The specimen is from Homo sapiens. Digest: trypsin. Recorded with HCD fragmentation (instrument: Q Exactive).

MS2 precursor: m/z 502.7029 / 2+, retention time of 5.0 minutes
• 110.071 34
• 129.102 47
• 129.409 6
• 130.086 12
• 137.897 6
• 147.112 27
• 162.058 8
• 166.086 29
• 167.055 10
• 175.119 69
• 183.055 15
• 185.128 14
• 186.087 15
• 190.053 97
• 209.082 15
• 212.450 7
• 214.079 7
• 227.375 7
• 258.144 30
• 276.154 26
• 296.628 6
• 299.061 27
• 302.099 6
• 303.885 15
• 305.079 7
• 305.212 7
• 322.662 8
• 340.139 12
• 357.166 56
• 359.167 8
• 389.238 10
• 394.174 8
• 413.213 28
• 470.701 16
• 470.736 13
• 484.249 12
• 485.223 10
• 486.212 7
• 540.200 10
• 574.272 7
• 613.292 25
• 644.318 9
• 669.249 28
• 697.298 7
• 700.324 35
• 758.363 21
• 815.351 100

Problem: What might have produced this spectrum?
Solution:
1) [+42.0106]-M[+15.9949]DSEAHEK [confident, 99%]

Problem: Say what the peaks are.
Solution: [(147.112, "y(1)"), (276.154, "y(2)"), (413.213, "y(3)"), (484.249, "y(4)"), (613.292, "y(5)"), (700.324, "y(6)"), (815.351, "y(7)"), (190.053, "b(1)"), (305.079, "b(2)"), (129.102, "y(1)-H2O"), (130.086, "y(1)-NH3"), (258.144, "y(2)-H2O"), (162.058, "a(1)"), (470.701, "p-CH4SO++"), (110.071, "imm(H)")]

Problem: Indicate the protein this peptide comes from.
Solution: Mitochondrial nicotinamide adenine dinucleotide transporter SLC25A51 (SLC25A51, Q9H1U9), residues 2 to 9.

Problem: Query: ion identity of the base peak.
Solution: mz=815.351; ion=y(7); description=the last 7 residues (DSEAHEK), charge 1+

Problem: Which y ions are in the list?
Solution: y1, y2, y3, y4, y5, y6 and y7.